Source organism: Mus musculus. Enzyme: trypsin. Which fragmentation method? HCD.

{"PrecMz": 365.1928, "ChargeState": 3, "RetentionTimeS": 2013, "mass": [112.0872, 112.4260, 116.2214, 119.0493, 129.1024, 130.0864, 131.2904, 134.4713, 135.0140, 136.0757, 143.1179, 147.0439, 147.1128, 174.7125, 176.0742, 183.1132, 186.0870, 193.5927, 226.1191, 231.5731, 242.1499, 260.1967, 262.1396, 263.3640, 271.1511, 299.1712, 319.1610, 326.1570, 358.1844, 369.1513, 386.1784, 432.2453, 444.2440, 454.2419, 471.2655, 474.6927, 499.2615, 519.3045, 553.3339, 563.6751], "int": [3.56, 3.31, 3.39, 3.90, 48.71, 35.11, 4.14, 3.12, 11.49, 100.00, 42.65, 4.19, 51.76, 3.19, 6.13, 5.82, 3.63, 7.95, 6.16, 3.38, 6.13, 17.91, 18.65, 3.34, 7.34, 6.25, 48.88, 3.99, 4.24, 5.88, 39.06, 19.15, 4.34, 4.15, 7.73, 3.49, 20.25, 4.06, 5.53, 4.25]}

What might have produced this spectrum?
DNRLYLGDK
Posterior probability: 99%

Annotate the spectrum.
immonium R-NH3: 112.0872
y1-H2O: 129.1024
y1-NH3: 130.0864
immonium Y: 136.0757
y1: 147.1128
b3++: 193.5927
y2: 262.1396
int(NR): 271.1511
y3: 319.1610
a3: 358.1844
b3-NH3: 369.1513
b3: 386.1784
y4: 432.2453
a4: 471.2655
b4: 499.2615

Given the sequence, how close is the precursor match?
The deviation from the calculated m/z of 365.1927 is +0.2 ppm.

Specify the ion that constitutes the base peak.
mz=136.0757; ion=immonium Y; description=the immonium ion of tyrosine

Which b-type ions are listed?
b3 and b4.